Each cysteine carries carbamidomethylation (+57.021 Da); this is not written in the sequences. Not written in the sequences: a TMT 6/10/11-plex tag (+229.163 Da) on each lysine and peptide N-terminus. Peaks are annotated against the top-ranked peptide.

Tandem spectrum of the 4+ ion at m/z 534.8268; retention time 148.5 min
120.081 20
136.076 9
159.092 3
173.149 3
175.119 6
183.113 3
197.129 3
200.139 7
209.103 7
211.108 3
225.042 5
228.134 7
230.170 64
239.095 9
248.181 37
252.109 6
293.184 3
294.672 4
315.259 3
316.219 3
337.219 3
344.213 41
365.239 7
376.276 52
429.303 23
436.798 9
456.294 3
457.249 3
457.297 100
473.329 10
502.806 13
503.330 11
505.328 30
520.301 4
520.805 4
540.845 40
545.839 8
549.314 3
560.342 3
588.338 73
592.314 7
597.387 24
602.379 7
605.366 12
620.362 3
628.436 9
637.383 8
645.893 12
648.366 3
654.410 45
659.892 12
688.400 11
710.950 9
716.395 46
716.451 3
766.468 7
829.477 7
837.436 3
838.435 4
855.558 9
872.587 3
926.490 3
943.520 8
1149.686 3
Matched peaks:
  376.276 y1 +K
  872.587 y5
  436.798 y5^2+
  505.328 y6^2+ +H
  337.219 y6^3+
  540.845 y7^2+ +A
  597.387 y8^2+ +L
  654.410 y9^2+ +N
  710.950 y10^2+ +L
  344.213 b1 +N
  457.297 b2 +L
  588.338 b3 +M
  716.395 b4 +Q
  829.477 b5 +L
  943.520 b6 +N
  628.436 y3-17
  855.558 y5-17
  645.893 y9-17^2+
  766.468 y11-17^2+
  926.490 b6-17
  316.219 a1
  429.303 a2
  560.342 a3
  688.400 a4
  200.139 LN-28 internal
  209.103 AH internal
  228.134 LN internal
  252.109 HN internal
  230.170 cleaved tag
Peptide call: NLMQLNLAHNILRK (0.99)
Mods: only the fixed ones
Bonds covered: 10 of 13
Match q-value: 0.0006
From protein: Prolargin (PRELP, P51888)
Protein positions: 222-235
Taxon: Homo sapiens
Observed mass: 2135.278 Da

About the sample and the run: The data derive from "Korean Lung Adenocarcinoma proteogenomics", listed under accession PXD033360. The material is from Homo sapiens. The sample: material: lung tissue; clinical group: never-smoker lung adenocarcinoma without EGFR or ALK alteration; extract: tryptic peptides, high-pH reversed-phase fraction, global proteome; fraction: 9. Cleavage enzyme: trypsin. The measurements used Q Exactive as the mass spectrometer and HCD for fragmentation.